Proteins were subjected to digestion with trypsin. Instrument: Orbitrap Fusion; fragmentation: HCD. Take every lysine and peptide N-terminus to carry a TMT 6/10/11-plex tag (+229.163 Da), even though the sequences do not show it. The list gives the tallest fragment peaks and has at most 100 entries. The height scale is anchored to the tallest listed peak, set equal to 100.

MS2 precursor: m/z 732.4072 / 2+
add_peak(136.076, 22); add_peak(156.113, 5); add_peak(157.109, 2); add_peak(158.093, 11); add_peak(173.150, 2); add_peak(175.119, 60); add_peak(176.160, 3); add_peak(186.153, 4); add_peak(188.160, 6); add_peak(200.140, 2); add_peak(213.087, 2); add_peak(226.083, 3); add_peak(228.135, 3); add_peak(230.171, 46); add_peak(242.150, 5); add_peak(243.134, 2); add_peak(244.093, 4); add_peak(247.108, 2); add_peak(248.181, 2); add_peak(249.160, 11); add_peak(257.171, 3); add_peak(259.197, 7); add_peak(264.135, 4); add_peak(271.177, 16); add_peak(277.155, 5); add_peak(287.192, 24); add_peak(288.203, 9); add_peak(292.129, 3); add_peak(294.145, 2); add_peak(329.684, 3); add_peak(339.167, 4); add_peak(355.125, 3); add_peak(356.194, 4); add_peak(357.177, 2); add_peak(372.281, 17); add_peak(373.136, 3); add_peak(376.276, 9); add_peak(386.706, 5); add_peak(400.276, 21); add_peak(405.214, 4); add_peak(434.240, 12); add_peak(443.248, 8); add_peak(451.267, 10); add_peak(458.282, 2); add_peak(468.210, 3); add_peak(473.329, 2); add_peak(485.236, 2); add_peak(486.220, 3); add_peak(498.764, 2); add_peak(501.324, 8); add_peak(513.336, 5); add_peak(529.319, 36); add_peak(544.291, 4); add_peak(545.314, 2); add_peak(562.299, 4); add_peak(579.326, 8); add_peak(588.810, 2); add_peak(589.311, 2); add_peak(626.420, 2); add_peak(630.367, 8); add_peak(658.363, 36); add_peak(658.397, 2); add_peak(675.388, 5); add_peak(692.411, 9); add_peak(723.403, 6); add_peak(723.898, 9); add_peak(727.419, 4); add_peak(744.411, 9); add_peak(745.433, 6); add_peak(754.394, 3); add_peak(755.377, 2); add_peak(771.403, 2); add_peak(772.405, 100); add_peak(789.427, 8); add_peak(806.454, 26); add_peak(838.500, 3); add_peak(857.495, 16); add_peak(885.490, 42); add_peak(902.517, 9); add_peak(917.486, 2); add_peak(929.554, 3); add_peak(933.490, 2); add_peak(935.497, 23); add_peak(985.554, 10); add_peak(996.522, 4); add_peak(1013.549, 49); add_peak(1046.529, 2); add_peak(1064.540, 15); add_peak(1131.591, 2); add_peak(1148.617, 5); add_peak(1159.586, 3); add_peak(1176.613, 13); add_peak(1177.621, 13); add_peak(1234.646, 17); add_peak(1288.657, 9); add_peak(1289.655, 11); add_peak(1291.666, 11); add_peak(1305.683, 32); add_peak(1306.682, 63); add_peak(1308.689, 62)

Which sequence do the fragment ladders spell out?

For precursor m/z 732.4072 and charge 2+: neutral mass 1462.800 Da.

y ladder as read from the C-terminus, with water plus a proton (19.018) as the base:
y1 175.119: +156.101 = R
y2 288.203: +113.084 = L/I
y3 451.267: +163.064 = Y
y4 579.326: +128.059 = Q
y5 692.411: +113.085 = L/I
y6 806.454: +114.043 = N
y7 935.497: +129.043 = E
y8 1064.540: +129.043 = E
y9 1177.621: +113.081 = L/I
Whole peptide (MH+) minus the last y ion: 286.19 = G with the terminal +229.16

Series: b; read from: N-terminus; start: a proton (1.007):
b1 287.192: +286.185 = G with the terminal +229.16
b2 400.276: +113.084 = L/I
b3 529.319: +129.043 = E
b4 658.363: +129.044 = E
b5 772.405: +114.042 = N
b6 885.490: +113.085 = L/I
b7 1013.549: +128.059 = Q
b8 1176.613: +163.064 = Y
The last b ion falls 269.18 short of MH+ minus water, which corresponds to maybe L/I + R; order not shown

We match the spectrum to GLEENLQYLR, calculated mass 1462.798 Da. Note that the steps do not separate L from I.

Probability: 99%
Peaks accounted for: imm Y at 136.076; y1-H2O at 157.109; y1-NH3 at 158.093; y1 at 175.119; internal-NL-CO at 200.140; internal-EN-H2O at 226.083; internal-NL at 228.135; whole tag at 230.171; internal-LQ at 242.150; internal-LE at 243.134; internal-EN at 244.093; internal-YL-CO at 249.160; a1 at 259.197; internal-QY-CO at 264.135; y2-NH3 at 271.177; internal-YL at 277.155; b1 at 287.192; y2 at 288.203; internal-QY at 292.129; internal-ENL-H2O at 339.167; internal-EEN-H2O at 355.125; internal-NLQ at 356.194; internal-ENL at 357.177; a2 at 372.281; internal-EEN at 373.136; b2 at 400.276; internal-LQY at 405.214; y3-NH3 at 434.240; y3 at 451.267; internal-ENLQ at 485.236; internal-LEEN at 486.220; a3 at 501.324; b3 at 529.319; y4-NH3 at 562.299; y4 at 579.326; y9^2 at 589.311; a4 at 630.367; b4 at 658.363; y5-NH3 at 675.388; y5 at 692.411; p-H2O^2 at 723.403; p-NH3^2 at 723.898; a5 at 744.411; b5-H2O at 754.394; b5-NH3 at 755.377; b5 at 772.405; y6-NH3 at 789.427; y6 at 806.454; a6 at 857.495; b6 at 885.490; y7-H2O at 917.486; y7 at 935.497; a7 at 985.554; b7-NH3 at 996.522; b7 at 1013.549; y8-H2O at 1046.529; y8 at 1064.540; a8 at 1148.617; b8-NH3 at 1159.586; b8 at 1176.613; y9 at 1177.621